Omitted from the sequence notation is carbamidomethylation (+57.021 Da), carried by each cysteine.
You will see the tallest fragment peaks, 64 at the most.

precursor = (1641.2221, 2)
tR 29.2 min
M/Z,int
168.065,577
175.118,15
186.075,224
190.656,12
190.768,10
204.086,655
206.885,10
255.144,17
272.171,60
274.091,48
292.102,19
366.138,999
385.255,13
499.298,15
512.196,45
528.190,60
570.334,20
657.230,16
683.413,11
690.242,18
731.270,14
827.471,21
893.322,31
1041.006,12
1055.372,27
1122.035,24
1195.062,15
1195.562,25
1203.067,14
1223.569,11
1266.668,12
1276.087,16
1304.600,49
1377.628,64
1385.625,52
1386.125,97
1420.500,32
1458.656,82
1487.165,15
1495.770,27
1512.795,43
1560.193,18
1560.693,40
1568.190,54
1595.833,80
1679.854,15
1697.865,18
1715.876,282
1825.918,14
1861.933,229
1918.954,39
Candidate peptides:
- ITDIENGSLANIPR, glycosylated (about 1769 Da of glycan, composition uncertain) (confidence 0.90)
Precursor neutral mass: 3280.430 Da
Peaks accounted for: 366.138 [HexHexNAc oxonium], 204.086 [HexNAc oxonium], 168.065 [HexNAc-2H2O oxonium], 1715.876 [Y1], 1861.933 [Y1+Fuc], 186.075 [HexNAc-H2O oxonium], 528.190 [Hex2HexNAc oxonium], 272.171 [y2], 512.196 [HexHexNAcFuc oxonium], 1512.795 [Y0], 1918.954 [Y2], 1122.035 [Y4++], 827.471 [y8], 570.334 [y5], 255.144 [y2-NH3], 499.298 [y4], 175.118 [y1], 1203.067 [Y5++], 385.255 [y3], 1041.006 [Y3++], 683.413 [y6]

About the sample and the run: enzyme=trypsin. Acquired with HCD fragmentation.